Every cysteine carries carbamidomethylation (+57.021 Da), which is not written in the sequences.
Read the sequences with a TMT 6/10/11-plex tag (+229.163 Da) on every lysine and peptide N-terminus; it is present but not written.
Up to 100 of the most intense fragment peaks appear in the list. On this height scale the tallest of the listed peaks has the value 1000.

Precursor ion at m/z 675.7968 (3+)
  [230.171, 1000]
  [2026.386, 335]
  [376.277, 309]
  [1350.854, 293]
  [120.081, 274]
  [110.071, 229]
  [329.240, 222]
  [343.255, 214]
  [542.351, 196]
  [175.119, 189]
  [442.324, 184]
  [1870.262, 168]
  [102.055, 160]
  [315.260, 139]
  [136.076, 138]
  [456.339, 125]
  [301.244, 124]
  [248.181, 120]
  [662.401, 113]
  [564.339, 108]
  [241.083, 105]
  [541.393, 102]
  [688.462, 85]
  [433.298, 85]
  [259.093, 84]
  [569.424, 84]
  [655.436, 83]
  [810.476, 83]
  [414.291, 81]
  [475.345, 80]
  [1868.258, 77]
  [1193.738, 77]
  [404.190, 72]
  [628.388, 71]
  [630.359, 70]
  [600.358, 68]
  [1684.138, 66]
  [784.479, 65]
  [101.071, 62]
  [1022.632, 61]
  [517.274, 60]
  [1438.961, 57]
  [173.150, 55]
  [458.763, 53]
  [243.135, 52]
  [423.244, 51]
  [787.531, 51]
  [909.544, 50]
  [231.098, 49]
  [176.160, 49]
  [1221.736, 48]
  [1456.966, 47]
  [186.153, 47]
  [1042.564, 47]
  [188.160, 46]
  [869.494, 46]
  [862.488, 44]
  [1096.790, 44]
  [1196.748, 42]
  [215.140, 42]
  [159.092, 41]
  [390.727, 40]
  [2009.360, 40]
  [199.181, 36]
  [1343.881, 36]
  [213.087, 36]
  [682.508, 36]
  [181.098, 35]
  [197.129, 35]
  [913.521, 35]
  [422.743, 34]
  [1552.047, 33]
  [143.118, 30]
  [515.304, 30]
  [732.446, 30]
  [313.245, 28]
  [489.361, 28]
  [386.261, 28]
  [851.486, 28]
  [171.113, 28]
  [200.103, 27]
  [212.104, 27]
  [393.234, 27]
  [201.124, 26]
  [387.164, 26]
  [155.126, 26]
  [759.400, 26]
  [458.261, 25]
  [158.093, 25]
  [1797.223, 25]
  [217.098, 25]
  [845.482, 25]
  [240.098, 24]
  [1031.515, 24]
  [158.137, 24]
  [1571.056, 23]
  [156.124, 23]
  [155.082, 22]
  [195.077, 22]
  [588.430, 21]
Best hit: ILILGKLNNLVK
Probability: 90%
PTMs: only the fixed ones
Calculated monoisotopic mass: 2024.3694 Da
Matched intensity: 26%
Cleavages seen: 8 of 11
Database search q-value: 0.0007
Protein's organism: Homo sapiens
Residues the ladder does not order: G5-K6, L7-N9
Fragment matches: 376.277 is y1+ +K | 475.345 is y2+ +V | 588.430 is y3+ +L | 1343.881 is y8+ | 1456.966 is y9+ +L | 343.255 is b1+ +I | 456.339 is b2+ +L | 569.424 is b3+ +I | 682.508 is b4+ +L | 1096.790 is b6+ +GK | 315.260 is a1+ | 230.171 is cleaved tag

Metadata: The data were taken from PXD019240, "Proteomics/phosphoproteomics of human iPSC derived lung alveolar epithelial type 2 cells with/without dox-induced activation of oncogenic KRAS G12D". In terms of species, the sample is from Homo sapiens. Sample conditions: strain: iPSC line with NKX2-1 GFP and SFTPC tdTomato reporters; material: iPSC-derived alveolar epithelial type 2 cells; genotype: doxycycline-inducible KRAS G12D in AAVS1; extract: whole proteome; tmt mix: doxycycline vs vehicle. Digestion of the proteins employed trypsin. The mass spectrometer was Q Exactive HF-X. Fragment peaks have been charge-reduced to 1+ wherever their charge could be determined.